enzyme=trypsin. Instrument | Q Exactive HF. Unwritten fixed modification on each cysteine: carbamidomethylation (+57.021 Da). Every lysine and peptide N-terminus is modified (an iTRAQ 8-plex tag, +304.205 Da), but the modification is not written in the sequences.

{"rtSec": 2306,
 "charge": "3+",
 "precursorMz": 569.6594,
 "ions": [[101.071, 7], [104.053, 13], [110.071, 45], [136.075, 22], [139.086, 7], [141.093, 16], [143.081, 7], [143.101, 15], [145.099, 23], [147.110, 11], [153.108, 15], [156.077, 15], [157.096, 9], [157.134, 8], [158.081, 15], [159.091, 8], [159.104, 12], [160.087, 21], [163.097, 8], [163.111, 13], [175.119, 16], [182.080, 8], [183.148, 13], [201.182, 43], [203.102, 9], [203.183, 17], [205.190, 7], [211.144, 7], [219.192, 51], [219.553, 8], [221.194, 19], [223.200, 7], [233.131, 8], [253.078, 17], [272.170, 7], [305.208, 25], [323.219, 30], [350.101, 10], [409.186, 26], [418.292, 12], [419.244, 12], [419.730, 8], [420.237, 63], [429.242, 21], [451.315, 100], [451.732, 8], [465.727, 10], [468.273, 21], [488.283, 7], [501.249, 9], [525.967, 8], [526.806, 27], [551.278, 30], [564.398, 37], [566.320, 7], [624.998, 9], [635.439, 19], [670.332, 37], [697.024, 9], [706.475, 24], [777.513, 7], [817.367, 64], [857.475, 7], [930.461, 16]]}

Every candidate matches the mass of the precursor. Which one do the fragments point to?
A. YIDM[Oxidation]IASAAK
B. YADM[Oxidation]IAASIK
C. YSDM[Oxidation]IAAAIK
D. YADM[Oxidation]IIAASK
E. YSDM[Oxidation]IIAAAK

C
Matched b and y ion counts: 2 for A, 3 for B, 9 for C, 2 for D and 6 for E.

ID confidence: 99%
Peaks accounted for: 451.315 = y1; 817.367 = b4; 670.332 = b3; 564.398 = y2; 706.475 = y4; 136.075 = Imm-Y; 468.273 = b1; 635.439 = y3; 930.461 = b5; 104.053 = Imm-M; 350.101 = int. SDM[Oxidation]; 777.513 = y5